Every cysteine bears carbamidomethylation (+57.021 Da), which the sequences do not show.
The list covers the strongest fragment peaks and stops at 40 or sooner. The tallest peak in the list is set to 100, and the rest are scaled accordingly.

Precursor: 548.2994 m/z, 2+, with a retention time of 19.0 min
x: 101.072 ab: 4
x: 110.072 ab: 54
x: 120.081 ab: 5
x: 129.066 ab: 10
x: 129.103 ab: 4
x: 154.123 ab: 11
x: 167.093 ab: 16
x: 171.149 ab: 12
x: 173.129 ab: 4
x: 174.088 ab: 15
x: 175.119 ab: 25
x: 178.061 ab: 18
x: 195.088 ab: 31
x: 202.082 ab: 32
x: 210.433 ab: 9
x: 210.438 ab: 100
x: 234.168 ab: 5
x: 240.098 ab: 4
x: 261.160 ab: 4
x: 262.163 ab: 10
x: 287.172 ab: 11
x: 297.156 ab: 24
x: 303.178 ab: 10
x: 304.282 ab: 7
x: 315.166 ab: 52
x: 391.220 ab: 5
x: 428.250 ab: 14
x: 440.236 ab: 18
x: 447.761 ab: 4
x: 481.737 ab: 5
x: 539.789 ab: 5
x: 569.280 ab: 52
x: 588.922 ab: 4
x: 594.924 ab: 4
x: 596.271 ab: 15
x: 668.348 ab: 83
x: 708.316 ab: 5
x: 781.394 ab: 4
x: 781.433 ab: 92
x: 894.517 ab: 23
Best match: NSLLVEHQR [0.99]
PTMs: none; Mass error: +0.9 ppm; Intensity explained: 65%; Precursor neutral mass: 1094.584 Da; Order taken from the database: N1-S2
Labelled peaks: 781.433 y6; 668.348 y5; 110.072 imm(H); 315.166 b3; 569.280 y4; 202.082 b2; 175.119 y1; 297.156 b3-H2O; 894.517 y7; 440.236 y3; 174.088 a2; 428.250 b4; 287.172 a3; 303.178 y2; 391.220 y6^2+; 539.789 parent-NH3^2+; 101.072 imm(Q); 447.761 y7^2+

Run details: The sample originates from Homo sapiens. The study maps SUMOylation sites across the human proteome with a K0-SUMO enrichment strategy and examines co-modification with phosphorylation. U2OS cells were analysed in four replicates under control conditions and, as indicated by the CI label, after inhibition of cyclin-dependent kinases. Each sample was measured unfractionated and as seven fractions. Experimental condition: strain: U2OS; material: cells; extract: SUMO-modified peptides enriched; method: Q Exactive HF, fractionated; fraction: fraction 2. Enzyme: trypsin. Acquired with HCD fragmentation.